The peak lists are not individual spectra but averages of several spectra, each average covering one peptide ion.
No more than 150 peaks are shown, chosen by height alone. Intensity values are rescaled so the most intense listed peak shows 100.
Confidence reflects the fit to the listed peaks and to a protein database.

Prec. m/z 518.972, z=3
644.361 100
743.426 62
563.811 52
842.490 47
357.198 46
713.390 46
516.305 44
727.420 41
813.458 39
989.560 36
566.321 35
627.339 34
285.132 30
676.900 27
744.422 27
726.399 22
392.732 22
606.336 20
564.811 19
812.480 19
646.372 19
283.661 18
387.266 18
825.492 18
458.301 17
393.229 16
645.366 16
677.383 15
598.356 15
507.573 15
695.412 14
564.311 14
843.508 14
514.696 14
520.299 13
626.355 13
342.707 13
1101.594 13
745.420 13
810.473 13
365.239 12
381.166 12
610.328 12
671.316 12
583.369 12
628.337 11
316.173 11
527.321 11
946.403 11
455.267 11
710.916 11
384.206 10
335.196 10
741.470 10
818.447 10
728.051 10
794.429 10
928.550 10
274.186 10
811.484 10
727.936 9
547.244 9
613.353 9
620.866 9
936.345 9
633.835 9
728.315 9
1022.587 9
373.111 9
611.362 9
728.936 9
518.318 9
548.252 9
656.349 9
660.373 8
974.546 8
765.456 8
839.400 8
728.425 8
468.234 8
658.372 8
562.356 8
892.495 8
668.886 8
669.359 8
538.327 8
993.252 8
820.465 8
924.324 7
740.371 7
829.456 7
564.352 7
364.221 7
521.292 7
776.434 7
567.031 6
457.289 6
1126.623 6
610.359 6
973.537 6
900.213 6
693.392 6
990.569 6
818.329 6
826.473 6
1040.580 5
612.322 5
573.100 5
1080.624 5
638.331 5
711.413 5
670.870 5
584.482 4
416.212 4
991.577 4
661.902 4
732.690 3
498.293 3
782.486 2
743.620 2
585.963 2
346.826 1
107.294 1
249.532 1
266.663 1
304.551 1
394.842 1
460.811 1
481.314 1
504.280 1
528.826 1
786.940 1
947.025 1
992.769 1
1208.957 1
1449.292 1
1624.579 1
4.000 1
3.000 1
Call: TTLLHFVVQEIVR 99%
Modifications: none
Molecular formula: C72H119N19O19
Calculated monoisotopic mass: 1553.8930 Da
Explained intensity: 48%
Identified fragments:
ion	m/z
y2	274.186
b5^2	283.661
internal-HF	285.132
b6^2	357.198
y3	387.266
y4-H2O	498.293
y4	516.305
a5	538.327
y9^2	563.811
y9^2+i	564.311
y9^2+2i	564.811
b5	566.321
y10-H2O^2	611.362
y5-H2O	626.355
y5-NH3	627.339
y5-NH3+i	628.337
y5	644.361
y5+i	645.366
y11^2	676.900
b6	713.390
y6-NH3	726.399
y12^2	727.420
y6	743.426
y6+i	744.422
y6+2i	745.420
b7-H2O	794.429
y7	842.490
y8	989.560
y8+i	990.569
y8+2i	991.577
y9	1126.623

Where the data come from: Source species: Zea mays. Fragmentation by CID.